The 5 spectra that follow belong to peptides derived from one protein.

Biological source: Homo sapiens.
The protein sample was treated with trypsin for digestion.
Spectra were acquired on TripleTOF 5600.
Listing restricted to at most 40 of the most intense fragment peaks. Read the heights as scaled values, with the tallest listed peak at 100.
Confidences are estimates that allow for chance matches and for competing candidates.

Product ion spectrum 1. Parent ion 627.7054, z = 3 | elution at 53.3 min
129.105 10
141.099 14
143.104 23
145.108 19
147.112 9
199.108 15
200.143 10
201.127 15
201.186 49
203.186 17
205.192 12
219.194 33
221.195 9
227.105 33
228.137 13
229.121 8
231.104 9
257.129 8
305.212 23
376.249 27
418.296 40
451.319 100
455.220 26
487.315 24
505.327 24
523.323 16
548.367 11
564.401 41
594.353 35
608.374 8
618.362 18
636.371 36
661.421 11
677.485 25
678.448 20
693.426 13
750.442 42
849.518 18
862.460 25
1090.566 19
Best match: (+304.21)-ISMPEIDLNLK(+304.21) (secure, 99%)
Fragment annotation:
199.108: int(PE-CO)
227.105: int(PE)
305.212: intact tag
418.296: b1
451.319: y1
487.315: b2-H2O
505.327: b2
564.401: y2
608.374: a3
618.362: b3-H2O
636.371: b3
661.421: y3-NH3
678.448: y3
862.460: b5
1090.566: b7

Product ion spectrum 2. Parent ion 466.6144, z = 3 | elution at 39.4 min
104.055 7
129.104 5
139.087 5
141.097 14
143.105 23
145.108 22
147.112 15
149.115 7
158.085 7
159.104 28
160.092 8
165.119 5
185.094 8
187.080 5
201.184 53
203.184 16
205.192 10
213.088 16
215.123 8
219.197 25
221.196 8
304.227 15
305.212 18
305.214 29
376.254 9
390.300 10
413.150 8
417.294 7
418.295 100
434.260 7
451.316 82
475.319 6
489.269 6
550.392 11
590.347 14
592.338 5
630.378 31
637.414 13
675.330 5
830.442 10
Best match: (+304.21)-LPDMSVK(+304.21) (secure, 99%)
Fragment annotation:
104.055: Imm-M
305.212: intact tag
390.300: a1
418.295: b1
451.316: y1
550.392: y2
630.378: b3
637.414: y3
830.442: b5-H2O

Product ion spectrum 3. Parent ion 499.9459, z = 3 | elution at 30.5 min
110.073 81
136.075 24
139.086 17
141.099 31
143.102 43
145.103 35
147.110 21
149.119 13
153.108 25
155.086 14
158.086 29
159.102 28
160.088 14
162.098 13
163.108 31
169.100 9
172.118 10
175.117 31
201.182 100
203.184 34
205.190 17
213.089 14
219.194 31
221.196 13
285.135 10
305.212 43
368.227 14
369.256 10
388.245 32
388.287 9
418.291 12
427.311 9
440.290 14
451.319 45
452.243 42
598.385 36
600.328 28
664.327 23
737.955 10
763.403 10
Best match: (+304.21)-M(+15.99)PDVHFK(+304.21) (secure, 98%)
Fragment annotation:
110.073: Imm-H
305.212: intact tag
368.227: y3++
451.319: y1
452.243: b1
598.385: y2
600.328: b3-CH4SO
664.327: b3
763.403: b4

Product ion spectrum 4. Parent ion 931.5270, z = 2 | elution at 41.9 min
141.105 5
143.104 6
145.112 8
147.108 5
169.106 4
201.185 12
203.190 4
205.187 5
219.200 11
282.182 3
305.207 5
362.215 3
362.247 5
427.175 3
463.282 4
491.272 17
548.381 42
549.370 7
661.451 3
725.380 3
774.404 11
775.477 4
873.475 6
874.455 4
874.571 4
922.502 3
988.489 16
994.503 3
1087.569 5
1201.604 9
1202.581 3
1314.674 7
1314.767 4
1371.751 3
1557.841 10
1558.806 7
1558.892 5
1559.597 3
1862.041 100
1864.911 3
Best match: (+304.21)-GEGPEVDVNLPK(+304.21) (secure, 99%)
Fragment annotation:
463.282: a2
491.272: b2
548.381: y2
661.451: y3
774.404: b5
873.475: b6
874.571: y5
988.489: b7
1087.569: b8
1201.604: b9
1314.674: b10
1314.767: y9

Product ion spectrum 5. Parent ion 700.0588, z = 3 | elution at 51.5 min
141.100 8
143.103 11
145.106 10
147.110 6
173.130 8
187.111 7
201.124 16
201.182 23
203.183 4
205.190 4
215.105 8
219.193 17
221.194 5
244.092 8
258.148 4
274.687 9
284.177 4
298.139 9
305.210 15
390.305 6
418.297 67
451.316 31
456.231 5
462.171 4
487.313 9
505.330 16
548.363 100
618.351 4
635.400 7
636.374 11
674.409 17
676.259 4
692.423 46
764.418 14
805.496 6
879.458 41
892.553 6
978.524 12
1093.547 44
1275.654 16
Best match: (+304.21)-ISMQDVDLSLGSPK(+304.21) (secure, 99%)
Fragment annotation:
173.130: int(LS-CO)
201.124: int(LS)
244.092: int(QD)
274.687: y2++
305.210: intact tag
390.305: a1
418.297: b1
451.316: y1
487.313: b2-H2O
505.330: b2
548.363: y2
618.351: b3-H2O
635.400: y3
636.374: b3
674.409: y4-H2O
692.423: y4
764.418: b4
805.496: y5
879.458: b5
892.553: y6
978.524: b6
1093.547: b7
1275.654: b9-H2O

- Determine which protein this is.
  Neuroblast differentiation-associated protein AHNAK (AHNAK, Q09666).